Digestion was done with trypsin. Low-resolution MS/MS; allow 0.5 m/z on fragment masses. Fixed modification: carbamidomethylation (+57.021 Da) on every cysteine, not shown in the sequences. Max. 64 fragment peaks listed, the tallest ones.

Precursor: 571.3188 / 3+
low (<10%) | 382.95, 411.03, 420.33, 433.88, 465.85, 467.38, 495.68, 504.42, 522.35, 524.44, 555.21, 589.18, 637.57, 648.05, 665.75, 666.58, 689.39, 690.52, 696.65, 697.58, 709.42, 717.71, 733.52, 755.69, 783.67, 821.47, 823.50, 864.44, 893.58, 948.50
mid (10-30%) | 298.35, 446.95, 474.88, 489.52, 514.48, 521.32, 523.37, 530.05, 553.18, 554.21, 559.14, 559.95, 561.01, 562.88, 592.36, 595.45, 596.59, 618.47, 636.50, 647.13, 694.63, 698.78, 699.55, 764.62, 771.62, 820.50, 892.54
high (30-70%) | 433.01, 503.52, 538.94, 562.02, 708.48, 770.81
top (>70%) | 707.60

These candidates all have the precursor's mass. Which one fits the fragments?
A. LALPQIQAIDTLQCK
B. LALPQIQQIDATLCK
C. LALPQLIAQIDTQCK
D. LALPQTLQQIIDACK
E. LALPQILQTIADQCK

Answer: B

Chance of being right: 99%
Peak annotations: 298.35 (b3) | 382.95 (b7 2+) | 411.03 (y7 2+) | 420.33 (y3) | 446.95 (b8 2+) | 474.88 (y8 2+) | 503.52 (b9 2+) | 521.32 (y4) | 522.35 (y4 iso1) | 523.37 (b5) | 524.44 (b5 iso1) | 538.94 (y9 2+) | 592.36 (y5) | 595.45 (y10 2+) | 596.59 (b11 2+) | 618.47 (b6-H2O) | 636.50 (b6) | 637.57 (b6 iso1) | 647.13 (b12 2+) | 689.39 (y6-H2O) | 694.63 (b13-H2O 2+) | 707.60 (y12 2+ or y6) | 764.62 (y13 2+ or b7) | 783.67 (b14 2+) | 820.50 (y7) | 821.47 (y7 iso1) | 892.54 (b8) | 893.58 (b8 iso1) | 948.50 (y8)